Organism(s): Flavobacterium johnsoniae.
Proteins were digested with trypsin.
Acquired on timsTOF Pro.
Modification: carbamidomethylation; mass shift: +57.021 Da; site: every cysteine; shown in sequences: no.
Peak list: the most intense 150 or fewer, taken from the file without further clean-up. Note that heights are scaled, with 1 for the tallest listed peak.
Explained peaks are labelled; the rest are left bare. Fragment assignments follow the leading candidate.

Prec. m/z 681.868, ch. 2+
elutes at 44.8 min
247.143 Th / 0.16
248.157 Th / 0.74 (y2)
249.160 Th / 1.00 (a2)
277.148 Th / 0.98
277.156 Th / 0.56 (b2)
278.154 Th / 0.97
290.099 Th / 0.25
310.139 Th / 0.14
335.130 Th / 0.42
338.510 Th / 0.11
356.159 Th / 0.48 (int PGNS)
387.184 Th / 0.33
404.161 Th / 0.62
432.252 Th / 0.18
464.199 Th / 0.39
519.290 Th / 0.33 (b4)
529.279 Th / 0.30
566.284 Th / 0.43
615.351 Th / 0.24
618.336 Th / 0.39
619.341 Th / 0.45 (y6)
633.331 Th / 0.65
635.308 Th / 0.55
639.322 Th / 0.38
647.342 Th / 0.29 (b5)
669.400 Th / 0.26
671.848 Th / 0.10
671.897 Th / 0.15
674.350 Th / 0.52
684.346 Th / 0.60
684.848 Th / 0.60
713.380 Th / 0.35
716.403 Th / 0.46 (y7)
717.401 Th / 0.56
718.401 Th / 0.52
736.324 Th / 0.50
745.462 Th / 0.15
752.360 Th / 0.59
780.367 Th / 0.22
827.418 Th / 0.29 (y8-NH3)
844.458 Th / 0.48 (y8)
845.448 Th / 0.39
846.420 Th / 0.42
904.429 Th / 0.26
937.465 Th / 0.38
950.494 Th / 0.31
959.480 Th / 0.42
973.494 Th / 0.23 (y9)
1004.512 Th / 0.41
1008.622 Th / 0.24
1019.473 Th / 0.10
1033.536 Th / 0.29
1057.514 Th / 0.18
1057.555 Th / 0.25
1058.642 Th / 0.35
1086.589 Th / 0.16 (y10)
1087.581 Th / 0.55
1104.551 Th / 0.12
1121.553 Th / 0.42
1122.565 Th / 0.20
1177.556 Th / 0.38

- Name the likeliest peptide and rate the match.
    YLIEQPGNSITK [secure]

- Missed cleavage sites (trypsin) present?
  No missed cleavages.

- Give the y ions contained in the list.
  y2, y6, y7, y8, y9 and y10.

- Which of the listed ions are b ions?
  b2, b4 and b5.